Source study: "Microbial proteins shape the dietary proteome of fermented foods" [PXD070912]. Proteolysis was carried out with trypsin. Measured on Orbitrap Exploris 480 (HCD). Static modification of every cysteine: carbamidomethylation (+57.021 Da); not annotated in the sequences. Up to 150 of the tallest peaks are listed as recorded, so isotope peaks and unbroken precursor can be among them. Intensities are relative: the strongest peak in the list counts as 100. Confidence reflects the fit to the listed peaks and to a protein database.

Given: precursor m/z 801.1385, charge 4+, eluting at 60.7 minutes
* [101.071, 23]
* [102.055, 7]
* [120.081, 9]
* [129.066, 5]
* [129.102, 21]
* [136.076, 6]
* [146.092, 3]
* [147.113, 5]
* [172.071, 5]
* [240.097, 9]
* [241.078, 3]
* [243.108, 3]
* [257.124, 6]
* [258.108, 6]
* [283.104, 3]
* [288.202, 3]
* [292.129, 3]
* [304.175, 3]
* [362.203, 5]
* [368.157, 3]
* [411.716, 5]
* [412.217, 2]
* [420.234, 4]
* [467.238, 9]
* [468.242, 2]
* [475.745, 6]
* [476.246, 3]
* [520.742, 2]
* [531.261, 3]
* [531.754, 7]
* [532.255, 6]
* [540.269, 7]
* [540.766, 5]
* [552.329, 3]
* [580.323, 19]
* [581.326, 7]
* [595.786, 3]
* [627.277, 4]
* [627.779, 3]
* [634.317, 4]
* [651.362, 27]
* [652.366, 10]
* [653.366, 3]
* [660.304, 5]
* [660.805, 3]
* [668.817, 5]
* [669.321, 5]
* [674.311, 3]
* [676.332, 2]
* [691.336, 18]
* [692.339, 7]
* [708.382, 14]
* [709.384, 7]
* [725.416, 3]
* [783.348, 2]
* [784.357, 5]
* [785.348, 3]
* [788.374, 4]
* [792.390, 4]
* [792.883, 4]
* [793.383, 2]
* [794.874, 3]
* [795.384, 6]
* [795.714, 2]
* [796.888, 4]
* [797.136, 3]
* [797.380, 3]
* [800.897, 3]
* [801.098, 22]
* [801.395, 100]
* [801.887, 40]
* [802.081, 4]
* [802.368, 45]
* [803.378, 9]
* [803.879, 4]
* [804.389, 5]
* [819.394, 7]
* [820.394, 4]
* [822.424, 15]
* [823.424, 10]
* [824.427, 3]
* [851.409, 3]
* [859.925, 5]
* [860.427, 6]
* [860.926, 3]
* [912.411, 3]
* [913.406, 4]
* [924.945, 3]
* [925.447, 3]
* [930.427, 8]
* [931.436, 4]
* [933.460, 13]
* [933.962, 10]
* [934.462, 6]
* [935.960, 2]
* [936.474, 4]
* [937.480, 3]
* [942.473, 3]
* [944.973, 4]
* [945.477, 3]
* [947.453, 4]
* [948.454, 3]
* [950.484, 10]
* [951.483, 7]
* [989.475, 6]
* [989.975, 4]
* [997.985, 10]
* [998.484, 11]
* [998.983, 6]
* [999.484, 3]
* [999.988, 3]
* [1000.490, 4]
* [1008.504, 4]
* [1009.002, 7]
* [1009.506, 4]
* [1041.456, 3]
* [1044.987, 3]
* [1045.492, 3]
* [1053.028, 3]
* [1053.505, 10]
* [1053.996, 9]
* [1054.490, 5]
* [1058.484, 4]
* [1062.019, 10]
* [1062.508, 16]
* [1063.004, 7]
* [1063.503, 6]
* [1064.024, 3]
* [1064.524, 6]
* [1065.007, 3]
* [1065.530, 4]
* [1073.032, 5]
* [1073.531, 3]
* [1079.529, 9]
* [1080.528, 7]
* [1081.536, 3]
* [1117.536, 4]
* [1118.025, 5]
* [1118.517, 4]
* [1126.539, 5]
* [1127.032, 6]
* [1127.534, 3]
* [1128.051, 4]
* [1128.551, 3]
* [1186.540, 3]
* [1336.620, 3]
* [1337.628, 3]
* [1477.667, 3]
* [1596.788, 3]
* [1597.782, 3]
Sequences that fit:
- RFYLAGNQEQEFLKYQQQ[Ammonia-loss]QQGGSQSQK (outside chance, 30%)
- RFYLAGNQEQEFLKYQQQQQ[Ammonia-loss]GGSQSQK (outside chance, 20%)
- RFYLAGNQEQEFLKYQQQQ[Ammonia-loss]QGGSQSQK (outside chance, 15%)
- RFYLAGNQEQEFLKYQQ[Ammonia-loss]QQQGGSQSQK (outside chance, 10%)
- another sequence or form (outside chance, 25%)
The site of the modification is ambiguous.
Peak annotations (best match): 101.07 Q immonium; 102.06 E immonium; 120.08 F immonium; 129.07 AG internal; 129.10 y1-H2O; 136.08 Y immonium; 147.11 y1; 172.07 GN internal; 240.10 QQ[Ammonia-loss] internal; 243.11 NQ internal; 257.12 QQ internal; 258.11 QE internal; 292.13 YQ internal; 304.18 b2; 362.20 y3; 368.16 QQQ[Ammonia-loss] internal; 411.72 b7++; 412.22 b7++ iso1; 467.24 b3; 468.24 b3 iso1; 475.75 b8++; 476.25 b8++ iso1; 520.74 y10-H2O++; 531.26 b9-H2O++; 531.75 b9-NH3++; 532.26 b9-NH3++ iso1; 540.27 b9++; 540.77 b9++ iso1; 552.33 a4; 580.32 b4; 581.33 b4 iso1; 595.79 b10-NH3++; 634.32 y6; 651.36 b5; 652.37 b5 iso1; 653.37 b5 iso2; 660.30 b11-NH3++; 660.81 b11-NH3++ iso1; 668.82 b11++; 669.32 b11++ iso1; 674.31 y7-NH3; 691.34 y7; 692.34 y7 iso1; 708.38 b6; 709.38 b6 iso1; 794.87 y14-NH3++; 796.89 prec-NH3++++; 797.14 prec-NH3++++ iso1; 797.38 prec-NH3++++ iso2; 819.39 y8; 820.39 y8 iso1; 822.42 b7; 823.42 b7 iso1; 824.43 b7 iso2; 851.41 y15-NH3++; 859.93 y15++; 860.43 y15++ iso1; 860.93 y15++ iso2; 924.95 y16-NH3++; 925.45 y16-NH3++ iso1; 930.43 y9-NH3; 931.44 y9-NH3 iso1; 933.46 y16++; 933.96 y16++ iso1; 934.46 y16++ iso2; 935.96 b15-NH3++; 947.45 y9; 948.45 y9 iso1; 950.48 b8; 951.48 b8 iso1; 989.48 y17-NH3++; 989.98 y17-NH3++ iso1; 997.99 y17++; 998.48 y17++ iso1; 998.98 y17++ iso2; 999.48 y17++ iso3; 1008.50 b16++; 1009.00 b16++ iso1; 1009.51 b16++ iso2; 1041.46 y10-NH3; 1053.51 y18-NH3++; 1058.48 y10; 1062.02 y18++; 1062.51 b9-NH3; 1063.50 b9-NH3 iso1; 1064.02 b17-NH3++; 1064.52 b17-NH3++ iso1; 1079.53 b9; 1080.53 b9 iso1; 1081.54 b9 iso2; 1117.54 y19-H2O++; 1118.03 y19-NH3++; 1118.52 y19-NH3++ iso1; 1126.54 y19++; 1127.03 y19++ iso1; 1127.53 y19++ iso2; 1128.05 b18++; 1128.55 b18++ iso1; 1186.54 y11; 1336.62 b11; 1337.63 b11 iso1; 1477.67 y13; 1596.79 b13; 1597.78 b13 iso1